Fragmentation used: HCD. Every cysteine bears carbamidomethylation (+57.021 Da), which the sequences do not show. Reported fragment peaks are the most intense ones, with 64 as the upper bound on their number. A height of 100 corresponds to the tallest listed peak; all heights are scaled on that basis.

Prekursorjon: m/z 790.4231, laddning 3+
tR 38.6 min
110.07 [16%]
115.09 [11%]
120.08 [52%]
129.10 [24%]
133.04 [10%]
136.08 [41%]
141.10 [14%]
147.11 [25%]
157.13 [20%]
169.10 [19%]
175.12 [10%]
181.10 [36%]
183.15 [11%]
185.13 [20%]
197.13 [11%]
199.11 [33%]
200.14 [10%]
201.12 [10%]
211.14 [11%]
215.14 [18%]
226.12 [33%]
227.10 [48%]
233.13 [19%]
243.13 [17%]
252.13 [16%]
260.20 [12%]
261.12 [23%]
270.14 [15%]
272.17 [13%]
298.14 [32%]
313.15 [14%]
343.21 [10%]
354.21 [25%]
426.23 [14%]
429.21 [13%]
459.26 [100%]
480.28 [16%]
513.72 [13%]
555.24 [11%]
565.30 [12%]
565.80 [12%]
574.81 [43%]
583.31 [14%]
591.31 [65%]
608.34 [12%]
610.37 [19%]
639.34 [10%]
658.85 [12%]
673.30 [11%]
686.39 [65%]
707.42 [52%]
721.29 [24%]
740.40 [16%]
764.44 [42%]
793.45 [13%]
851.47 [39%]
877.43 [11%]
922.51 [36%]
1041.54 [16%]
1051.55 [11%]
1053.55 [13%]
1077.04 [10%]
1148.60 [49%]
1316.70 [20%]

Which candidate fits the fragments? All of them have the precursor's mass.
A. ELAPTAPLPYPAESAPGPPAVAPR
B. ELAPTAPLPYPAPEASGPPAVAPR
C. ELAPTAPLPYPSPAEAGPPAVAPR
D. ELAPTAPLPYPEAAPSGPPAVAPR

Answer: B (ELAPTAPLPYPAPEASGPPAVAPR). b and y ions matched to peaks: 15 for A, 19 for B, 13 for C and 15 for D.

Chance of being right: 0.99
Assigned peaks:
Y immonium 136.08
y1 175.12
a2 215.14
b2 243.13
internal GPP 252.13
internal APT 270.14
y2 272.17
internal APE 298.14
internal ASGP 313.15
y3 343.21
y7++ 354.21
y9++ 426.23
internal PYPA 429.21
internal PTAPL 480.28
b6-H2O 565.30
y12-H2O++ 565.80
y12++ 574.81
b6 583.31
y6 610.37
internal PLPYPA 639.34
y14++ 658.85
y7 707.42
y8 764.44
b8 793.45
y9 851.47
y10 922.51
y11 1051.55
b10 1053.55
y12 1148.60
y14 1316.70